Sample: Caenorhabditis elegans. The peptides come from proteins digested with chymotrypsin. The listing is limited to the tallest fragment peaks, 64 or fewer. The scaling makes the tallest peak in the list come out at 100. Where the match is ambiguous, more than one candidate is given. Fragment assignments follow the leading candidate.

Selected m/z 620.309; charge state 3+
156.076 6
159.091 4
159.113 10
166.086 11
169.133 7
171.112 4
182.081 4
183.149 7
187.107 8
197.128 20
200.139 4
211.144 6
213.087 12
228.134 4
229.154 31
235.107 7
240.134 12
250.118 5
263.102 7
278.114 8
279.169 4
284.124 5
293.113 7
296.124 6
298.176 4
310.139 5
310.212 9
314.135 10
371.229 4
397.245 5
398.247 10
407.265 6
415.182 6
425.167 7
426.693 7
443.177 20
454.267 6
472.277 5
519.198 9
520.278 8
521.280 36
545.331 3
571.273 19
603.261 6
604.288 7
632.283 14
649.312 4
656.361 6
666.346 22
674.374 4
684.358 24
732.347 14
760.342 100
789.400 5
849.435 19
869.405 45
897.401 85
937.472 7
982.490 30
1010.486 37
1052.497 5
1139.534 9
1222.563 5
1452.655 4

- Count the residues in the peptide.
  15 residues.

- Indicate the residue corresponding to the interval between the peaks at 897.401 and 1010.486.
  The interval measures 113.085 and matches leucine or isoleucine (L/I), residue mass 113.084.

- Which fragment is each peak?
  - 166.09: y1+ +F
- 279.17: y2+ +L
- 407.27: y3+ +K
- 849.44: y7+
- 519.20: b4+
- 632.28: b5+ +I
- 760.34: b6+ +Q
- 897.40: b7+ +H
- 1010.49: b8+ +I
- 1222.56: b10+ +PD
- 1452.66: b12+ +TE
- 604.29: a5+
- 732.35: a6+
- 869.41: a7+
- 982.49: a8+
- 296.12: internal PDT-H2O
- 314.14: internal PDT
- 371.23: internal EKL
- 443.18: internal PDTE
- 472.28: internal TEKL
- 571.27: internal PDTEK
- 684.36: internal PDTEKL

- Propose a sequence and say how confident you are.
  SRDC(cam)IQHIPDTEKLF - high, 99%